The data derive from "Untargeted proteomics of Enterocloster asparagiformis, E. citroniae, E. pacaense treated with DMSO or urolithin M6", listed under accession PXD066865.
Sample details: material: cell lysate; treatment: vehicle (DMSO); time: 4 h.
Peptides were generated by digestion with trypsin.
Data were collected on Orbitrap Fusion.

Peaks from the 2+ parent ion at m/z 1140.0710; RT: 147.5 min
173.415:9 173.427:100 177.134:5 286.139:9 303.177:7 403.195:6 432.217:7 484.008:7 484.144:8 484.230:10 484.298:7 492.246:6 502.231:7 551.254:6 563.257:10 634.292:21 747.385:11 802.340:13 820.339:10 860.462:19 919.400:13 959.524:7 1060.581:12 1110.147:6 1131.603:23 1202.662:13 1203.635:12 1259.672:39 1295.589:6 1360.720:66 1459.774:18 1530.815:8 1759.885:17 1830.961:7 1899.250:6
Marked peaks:
303.177 → y3
432.217 → y4
563.257 → y5
747.385 → y7
860.462 → y8
959.524 → y9
1060.581 → y10
1131.603 → y11
1202.662 → y12
1259.672 → y13
1360.720 → y14
1459.774 → y15
1530.815 → y16
1759.885 → y19
1830.961 → y20
286.139 → b3
634.292 → b7
820.339 → b9
919.400 → b10
502.231 → b5-H2O
802.340 → b9-H2O
Peptide matches:
1. EGVYAGGDAVTGAATVILAMEAGR (confidence 0.99)
Modifications: none | Formula: C97H159N27O34S | Bond coverage: 17 of 23 | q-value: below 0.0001 | Observed mass: 2278.127 Da | Order not fixed by the main ion series: E1-V3, L18-A19, A22-R24